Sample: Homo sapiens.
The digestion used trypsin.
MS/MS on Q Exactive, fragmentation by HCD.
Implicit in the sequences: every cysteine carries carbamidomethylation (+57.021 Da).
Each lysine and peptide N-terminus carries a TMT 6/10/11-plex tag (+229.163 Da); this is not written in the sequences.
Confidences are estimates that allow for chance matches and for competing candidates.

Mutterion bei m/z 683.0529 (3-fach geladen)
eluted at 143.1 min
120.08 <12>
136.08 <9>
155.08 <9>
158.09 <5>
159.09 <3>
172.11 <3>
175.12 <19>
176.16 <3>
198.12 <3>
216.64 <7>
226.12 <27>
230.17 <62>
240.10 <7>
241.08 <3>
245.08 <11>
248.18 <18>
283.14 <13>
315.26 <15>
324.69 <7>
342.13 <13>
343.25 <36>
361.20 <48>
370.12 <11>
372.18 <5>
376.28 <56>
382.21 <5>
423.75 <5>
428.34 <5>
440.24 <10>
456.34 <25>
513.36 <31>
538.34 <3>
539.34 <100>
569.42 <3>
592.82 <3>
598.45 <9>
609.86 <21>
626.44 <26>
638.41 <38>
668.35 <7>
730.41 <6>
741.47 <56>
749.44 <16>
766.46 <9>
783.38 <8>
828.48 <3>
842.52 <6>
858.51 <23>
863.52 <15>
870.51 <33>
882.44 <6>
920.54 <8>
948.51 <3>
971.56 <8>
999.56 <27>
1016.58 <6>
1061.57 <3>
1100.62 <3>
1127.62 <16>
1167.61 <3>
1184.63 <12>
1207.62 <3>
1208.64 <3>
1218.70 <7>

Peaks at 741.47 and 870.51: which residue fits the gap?
For a gap of 129.04, the match is glutamate (E), with residue mass 129.04.

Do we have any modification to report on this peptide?
Negative.

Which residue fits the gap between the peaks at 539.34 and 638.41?
Difference 99.07, in line with valine (V) (residue mass 99.07).

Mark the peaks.
376.28 → y1
539.34 → y2
638.41 → y3
766.46 → y4
863.52 → y5
920.54 → y6
343.25 → b1
456.34 → b2
513.36 → b3
626.44 → b4
741.47 → b5
870.51 → b6
999.56 → b7
1127.62 → b8
1184.63 → b9
749.44 → y4-NH3
423.75 → y5-NH3++
1167.61 → b9-NH3
315.26 → a1
428.34 → a2
598.45 → a4
842.52 → a6
971.56 → a7
155.08 → int. GP
198.12 → int. PQ-CO
226.12 → int. PQ
245.08 → int. DE
283.14 → int. QGP
382.21 → int. GPQV
136.08 → immonium Y
230.17 → whole tag

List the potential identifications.
  LIGIDEEQGPQVYK | secure, 99%